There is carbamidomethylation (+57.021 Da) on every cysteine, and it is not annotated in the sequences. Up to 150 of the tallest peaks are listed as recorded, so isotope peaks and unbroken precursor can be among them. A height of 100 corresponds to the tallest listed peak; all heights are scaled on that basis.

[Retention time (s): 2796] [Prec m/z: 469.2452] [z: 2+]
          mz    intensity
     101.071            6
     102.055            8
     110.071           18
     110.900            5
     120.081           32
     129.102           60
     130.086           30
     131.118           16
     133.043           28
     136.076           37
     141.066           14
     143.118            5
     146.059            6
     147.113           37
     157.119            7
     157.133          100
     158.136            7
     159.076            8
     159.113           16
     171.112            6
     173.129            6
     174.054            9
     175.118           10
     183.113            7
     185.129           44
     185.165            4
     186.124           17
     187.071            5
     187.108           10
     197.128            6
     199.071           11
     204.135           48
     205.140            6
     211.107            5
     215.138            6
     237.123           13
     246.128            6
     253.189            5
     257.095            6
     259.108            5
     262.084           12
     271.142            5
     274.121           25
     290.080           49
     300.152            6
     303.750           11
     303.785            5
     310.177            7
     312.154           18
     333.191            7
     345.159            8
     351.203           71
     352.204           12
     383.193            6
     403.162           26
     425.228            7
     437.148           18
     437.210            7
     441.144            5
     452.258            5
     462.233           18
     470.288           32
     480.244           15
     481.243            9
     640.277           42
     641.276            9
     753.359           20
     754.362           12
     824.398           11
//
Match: LALCEFGK
Assignment confidence: 0.99
Modifications: only the fixed ones
Calculated monoisotopic mass: 936.4739 Da
Intensity explained: 68%
Bond coverage: 7 of 7
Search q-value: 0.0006
Source protein: Lethal (3) 80Fj, isoform A (l(3)80Fj, Q7PLL6)
Taxon: Drosophila melanogaster
Neutral mass: 936.476 Da
Order not fixed by the main ion series: none
Peak identities:
- 157.13: a2
- 351.20: y3
- 129.10: y1-H2O
- 290.08: int. CE
- 204.14: y2
- 185.13: b2
- 640.28: y5
- 147.11: y1
- 120.08: immonium F
- 130.09: y1-NH3
- 133.04: immonium C(cam)
- 403.16: int. LCE
- 274.12: int. LC
- 753.36: y6
- 462.23: y4-H2O
- 437.15: int. CEF
- 186.12: y2-H2O
- 480.24: y4
- 352.20: y3 isotope
- 262.08: int. CE-CO
- 754.36: y6 isotope
- 824.40: y7
- 187.11: y2-NH3
- 641.28: y5 isotope
- 345.16: int. ALC
- 102.06: immonium E
- 158.14: a2 isotope
- 333.19: y3-H2O
- 246.13: int. LC-CO
- 205.14: y2 isotope

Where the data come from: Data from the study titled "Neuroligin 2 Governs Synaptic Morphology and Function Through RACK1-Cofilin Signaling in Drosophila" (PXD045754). organism=Drosophila melanogaster. Digestion: trypsin. Note that the data were acquired on Q Exactive with HCD fragmentation.